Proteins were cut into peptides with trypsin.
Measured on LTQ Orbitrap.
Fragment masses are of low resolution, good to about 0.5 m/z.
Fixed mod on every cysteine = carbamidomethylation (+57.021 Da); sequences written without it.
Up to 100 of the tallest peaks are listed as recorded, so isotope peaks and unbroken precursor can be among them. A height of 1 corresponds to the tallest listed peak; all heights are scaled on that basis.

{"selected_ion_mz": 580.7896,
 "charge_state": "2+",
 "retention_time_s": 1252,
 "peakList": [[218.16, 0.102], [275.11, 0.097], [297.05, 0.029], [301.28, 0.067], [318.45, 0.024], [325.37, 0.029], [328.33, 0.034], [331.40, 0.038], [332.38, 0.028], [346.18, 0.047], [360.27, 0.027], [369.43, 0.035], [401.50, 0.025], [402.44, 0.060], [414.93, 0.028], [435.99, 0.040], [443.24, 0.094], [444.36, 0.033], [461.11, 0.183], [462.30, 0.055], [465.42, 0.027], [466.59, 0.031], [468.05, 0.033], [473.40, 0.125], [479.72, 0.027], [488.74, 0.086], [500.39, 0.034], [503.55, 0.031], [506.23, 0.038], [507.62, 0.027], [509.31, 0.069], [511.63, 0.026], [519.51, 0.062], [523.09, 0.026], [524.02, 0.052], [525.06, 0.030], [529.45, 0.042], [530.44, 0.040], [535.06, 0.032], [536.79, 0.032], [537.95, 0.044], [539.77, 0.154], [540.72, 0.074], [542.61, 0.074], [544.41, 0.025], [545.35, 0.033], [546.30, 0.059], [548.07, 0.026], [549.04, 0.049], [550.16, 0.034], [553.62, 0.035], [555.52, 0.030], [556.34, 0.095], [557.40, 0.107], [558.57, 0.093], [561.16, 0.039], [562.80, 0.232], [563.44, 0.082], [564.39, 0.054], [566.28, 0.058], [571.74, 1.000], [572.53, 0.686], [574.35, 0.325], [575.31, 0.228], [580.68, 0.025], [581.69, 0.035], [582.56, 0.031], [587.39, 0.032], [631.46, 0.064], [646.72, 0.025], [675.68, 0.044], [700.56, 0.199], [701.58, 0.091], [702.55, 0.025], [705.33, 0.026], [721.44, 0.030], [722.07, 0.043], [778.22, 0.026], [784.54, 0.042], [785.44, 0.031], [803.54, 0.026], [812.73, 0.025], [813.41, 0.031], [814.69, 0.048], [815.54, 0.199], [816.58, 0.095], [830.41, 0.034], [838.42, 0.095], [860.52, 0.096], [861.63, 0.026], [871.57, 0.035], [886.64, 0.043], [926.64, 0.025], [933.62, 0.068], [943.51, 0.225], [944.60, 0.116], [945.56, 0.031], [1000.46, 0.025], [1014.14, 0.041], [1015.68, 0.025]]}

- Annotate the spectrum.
  218.16: b2 or y2, 275.11: b3, 331.40: y3, 346.18: b4, 402.44: y4, 443.24: b5-H2O, 444.36: b5-H2O isotope, 461.11: b5, 462.30: b5 isotope, 556.34: b6-H2O, 571.74: p-H2O 2+, 574.35: b6, 587.39: y6, 631.46: b7, 700.56: y7, 701.58: y7 isotope, 813.41: b9-NH3, 815.54: y8, 816.58: y8 isotope, 830.41: b9, 886.64: y9, 943.51: b10 or y10

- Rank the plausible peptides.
  - CGGADIGQAIAK 99%

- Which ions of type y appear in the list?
  y3, y4, y6, y7, y8 and y9.